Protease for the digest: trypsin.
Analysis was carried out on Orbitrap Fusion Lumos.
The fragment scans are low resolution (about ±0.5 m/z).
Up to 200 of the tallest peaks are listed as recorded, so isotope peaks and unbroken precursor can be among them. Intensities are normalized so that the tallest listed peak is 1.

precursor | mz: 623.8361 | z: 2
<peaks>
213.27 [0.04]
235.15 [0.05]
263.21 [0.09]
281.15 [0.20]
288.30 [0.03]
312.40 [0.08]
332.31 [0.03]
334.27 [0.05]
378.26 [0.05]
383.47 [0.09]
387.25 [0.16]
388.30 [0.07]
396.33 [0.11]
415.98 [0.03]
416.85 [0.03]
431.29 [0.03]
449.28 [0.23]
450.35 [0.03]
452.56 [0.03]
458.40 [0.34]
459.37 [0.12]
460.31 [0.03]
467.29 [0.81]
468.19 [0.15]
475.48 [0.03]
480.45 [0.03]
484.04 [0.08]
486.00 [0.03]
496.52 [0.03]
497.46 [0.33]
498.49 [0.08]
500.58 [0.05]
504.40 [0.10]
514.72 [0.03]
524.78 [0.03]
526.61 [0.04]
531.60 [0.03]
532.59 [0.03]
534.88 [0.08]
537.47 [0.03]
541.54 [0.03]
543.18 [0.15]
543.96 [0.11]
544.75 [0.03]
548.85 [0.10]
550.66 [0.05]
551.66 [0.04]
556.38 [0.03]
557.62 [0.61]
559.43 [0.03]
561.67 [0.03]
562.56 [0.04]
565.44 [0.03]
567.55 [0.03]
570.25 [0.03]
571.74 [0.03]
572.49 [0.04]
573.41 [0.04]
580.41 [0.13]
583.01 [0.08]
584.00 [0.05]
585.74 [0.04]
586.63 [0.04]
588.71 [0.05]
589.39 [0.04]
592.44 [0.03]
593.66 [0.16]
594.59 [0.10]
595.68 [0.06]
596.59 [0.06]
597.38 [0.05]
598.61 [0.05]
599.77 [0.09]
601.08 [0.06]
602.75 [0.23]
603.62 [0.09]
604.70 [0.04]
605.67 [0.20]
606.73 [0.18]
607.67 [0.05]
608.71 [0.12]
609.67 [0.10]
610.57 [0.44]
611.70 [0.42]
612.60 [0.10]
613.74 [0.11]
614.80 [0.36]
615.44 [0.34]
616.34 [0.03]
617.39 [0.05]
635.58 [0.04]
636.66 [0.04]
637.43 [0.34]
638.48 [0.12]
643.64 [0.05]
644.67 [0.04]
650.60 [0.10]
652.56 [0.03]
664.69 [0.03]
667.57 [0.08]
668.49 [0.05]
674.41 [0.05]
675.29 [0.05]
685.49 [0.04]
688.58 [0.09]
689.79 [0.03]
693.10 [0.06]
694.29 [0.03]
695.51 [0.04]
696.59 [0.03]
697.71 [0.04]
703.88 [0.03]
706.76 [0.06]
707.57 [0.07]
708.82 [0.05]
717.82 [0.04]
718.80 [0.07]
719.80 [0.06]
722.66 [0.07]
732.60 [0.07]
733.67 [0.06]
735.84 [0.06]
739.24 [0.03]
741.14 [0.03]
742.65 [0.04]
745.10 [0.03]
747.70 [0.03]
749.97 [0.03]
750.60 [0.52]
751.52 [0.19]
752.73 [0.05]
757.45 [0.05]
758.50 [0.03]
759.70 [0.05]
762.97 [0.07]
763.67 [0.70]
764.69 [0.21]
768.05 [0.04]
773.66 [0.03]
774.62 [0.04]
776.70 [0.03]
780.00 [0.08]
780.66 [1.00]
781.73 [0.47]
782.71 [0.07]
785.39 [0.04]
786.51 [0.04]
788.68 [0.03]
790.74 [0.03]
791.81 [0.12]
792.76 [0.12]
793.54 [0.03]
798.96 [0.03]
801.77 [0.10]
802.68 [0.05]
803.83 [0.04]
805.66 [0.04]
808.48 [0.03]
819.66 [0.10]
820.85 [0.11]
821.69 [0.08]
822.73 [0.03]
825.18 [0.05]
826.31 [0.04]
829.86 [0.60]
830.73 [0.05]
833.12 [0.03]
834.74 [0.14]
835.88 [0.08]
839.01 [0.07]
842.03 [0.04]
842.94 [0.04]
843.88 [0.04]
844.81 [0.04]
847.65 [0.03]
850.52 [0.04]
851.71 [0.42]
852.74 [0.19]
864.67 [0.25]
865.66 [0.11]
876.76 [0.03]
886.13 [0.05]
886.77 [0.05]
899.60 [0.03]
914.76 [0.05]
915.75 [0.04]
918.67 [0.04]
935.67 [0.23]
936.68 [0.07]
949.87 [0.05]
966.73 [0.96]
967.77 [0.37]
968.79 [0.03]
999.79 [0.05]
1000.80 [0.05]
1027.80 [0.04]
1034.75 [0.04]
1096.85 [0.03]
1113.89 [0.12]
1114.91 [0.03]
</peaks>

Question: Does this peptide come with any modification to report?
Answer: None.

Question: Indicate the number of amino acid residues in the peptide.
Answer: 12 residues in total.

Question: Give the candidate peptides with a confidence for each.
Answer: IVVANLGIADFD [almost certain, 99%]

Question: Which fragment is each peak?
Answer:
* 213.27 = b2
* 263.21 = y2-18
* 281.15 = y2
* 312.40 = b3
* 383.47 = b4
* 396.33 = y3
* 449.28 = y4-18
* 467.29 = y4
* 468.19 = y4 iso1
* 480.45 = b5-17
* 497.46 = b5
* 498.49 = b5 iso1
* 580.41 = y5
* 610.57 = b6
* 614.80 = prec-18^2
* 637.43 = y6
* 638.48 = y6 iso1
* 650.60 = b7-17
* 667.57 = b7
* 750.60 = y7
* 751.52 = y7 iso1
* 763.67 = b8-17
* 764.69 = b8-17 iso1
* 780.66 = b8
* 781.73 = b8 iso1
* 834.74 = b9-17
* 835.88 = b9-17 iso1
* 851.71 = b9
* 852.74 = b9 iso1
* 864.67 = y8
* 865.66 = y8 iso1
* 935.67 = y9
* 936.68 = y9 iso1
* 966.73 = b10
* 967.77 = b10 iso1
* 1113.89 = b11
* 1114.91 = b11 iso1

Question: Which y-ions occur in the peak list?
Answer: y2, y3, y4, y5, y6, y7, y8 and y9.

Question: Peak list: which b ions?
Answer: b2, b3, b4, b5, b6, b7, b8, b9, b10 and b11.